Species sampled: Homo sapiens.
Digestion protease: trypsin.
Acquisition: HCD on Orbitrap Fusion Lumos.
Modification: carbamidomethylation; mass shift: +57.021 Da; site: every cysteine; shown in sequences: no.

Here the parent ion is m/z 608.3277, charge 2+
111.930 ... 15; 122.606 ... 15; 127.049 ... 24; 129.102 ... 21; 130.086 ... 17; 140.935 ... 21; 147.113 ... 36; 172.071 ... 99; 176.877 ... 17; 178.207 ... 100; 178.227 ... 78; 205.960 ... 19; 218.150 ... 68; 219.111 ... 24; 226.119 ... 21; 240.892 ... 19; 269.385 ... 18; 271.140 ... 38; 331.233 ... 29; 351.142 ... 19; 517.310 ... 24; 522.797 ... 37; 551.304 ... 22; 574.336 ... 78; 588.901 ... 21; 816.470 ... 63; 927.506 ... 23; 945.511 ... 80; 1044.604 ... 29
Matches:
1) GNVEK(gg)GWLAK (99%)
Molecular formula: C54H86N16O16
Theoretical neutral mass: 1214.6408 Da
Precursor error: +0.1 ppm
Share of listed intensity explained: 57%
Backbone bonds with an ion: 8 of 9
Protein: TRPM8 channel-associated factor 1 (TCAF1, Q9Y4C2)
Location: 430-439
Peak identities: {"y1-18": 129.102, "y1-17": 130.086, "y1": 147.113, "b2": 172.071, "y2": 218.150, "b3": 271.140, "y3": 331.233, "y4": 517.310, "y8^2": 522.797, "y5": 574.336, "y6": 816.470, "y7-18": 927.506, "y7": 945.511}